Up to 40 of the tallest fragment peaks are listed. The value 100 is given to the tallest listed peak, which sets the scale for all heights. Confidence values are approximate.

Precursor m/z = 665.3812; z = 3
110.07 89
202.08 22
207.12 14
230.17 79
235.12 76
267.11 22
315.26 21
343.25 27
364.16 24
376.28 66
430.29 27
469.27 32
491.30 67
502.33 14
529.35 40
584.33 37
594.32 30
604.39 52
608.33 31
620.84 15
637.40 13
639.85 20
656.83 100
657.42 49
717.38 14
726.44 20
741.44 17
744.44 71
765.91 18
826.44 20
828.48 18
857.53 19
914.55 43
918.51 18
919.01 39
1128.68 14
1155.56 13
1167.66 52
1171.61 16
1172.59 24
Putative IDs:
#1 (tmt)-ITVNATIDEEFK(tmt)R | 90%
Mods: a TMT 6/10/11-plex tag on the N-terminus and a TMT 6/10/11-plex tag on K12
Monoisotopic mass: 1993.1250 Da
Matched intensity: 17%
Cleavages seen: 3 of 12
Precursor neutral mass: 1993.122 Da
Order not fixed by the main ion series: T2-N4, A5-D8, E9-R13
Assignments:
* 230.17 = intact tag
* 657.42 = b4
* 469.27 = y5++
* 343.25 = b1
* 315.26 = a1
* 826.44 = y12++
* 717.38 = y10-H2O++

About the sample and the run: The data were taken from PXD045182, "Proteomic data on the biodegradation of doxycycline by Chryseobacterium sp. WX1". Material from Chryseobacterium sp. P567 was analysed. Sample conditions: strain: WX1; material: cells; time: 24 h; medium: doxycycline degradation medium. Digestion protease: trypsin. Which instrument and fragmentation? Orbitrap Exploris 480 and HCD.